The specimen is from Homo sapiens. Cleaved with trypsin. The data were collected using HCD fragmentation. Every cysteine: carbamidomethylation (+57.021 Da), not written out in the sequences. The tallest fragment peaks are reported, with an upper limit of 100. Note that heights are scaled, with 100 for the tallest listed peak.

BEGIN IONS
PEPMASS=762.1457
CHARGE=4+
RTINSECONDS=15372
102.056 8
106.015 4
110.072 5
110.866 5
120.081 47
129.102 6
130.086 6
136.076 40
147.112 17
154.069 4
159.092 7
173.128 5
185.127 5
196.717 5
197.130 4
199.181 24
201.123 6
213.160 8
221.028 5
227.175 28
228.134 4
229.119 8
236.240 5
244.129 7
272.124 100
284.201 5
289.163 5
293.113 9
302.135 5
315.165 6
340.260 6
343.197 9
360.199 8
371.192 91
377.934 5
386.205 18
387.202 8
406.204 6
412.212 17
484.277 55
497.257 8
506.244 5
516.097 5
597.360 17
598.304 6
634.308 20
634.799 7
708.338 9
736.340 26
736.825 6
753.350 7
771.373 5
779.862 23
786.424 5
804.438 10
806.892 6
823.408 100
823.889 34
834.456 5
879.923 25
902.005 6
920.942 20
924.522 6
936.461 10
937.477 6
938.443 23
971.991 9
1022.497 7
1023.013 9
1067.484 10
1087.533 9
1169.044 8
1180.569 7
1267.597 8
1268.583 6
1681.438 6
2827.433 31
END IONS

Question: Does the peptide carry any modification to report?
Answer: Yes - carbamylation on the N-terminus.

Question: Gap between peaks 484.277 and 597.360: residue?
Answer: A gap of 113.083 fits leucine or isoleucine (L/I), residue mass 113.084.

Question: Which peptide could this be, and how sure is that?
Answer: (+43.01)-DLVILLYETALLSSGFSLEDPQTHANR
Estimated probability: 99%

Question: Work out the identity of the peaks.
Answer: 289.163 y2, 360.199 y3, 497.257 y4, 598.304 y5, 823.408 y7, 412.212 y7++, 938.443 y8, 1067.484 y9, 1180.569 y10, 1267.597 y11, 634.308 y11++, 779.862 y14++, 879.923 y16++, 936.461 y17++, 971.991 y18++, 272.124 b2, 371.192 b3, 484.277 b4, 597.360 b5, 244.129 a2, 343.197 a3, 173.128 int(LS-CO), 185.127 int(AL), 199.181 int(IL-CO), 201.123 int(LS), 213.160 int(LV), 227.175 int(IL), 293.113 int(YE), 302.135 int(ETA), 340.260 int(ILL), 102.056 immonium E, 110.072 immonium H, 120.081 immonium F, 136.076 immonium Y

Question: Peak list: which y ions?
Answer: y2, y3, y4, y5, y7, y8, y9, y10, y11, y14, y16, y17 and y18.

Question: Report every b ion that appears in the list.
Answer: b2, b3, b4 and b5.

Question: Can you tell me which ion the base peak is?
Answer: The ion b2 accounts for m/z 272.124: the first 2 residues (DL), charge 1+.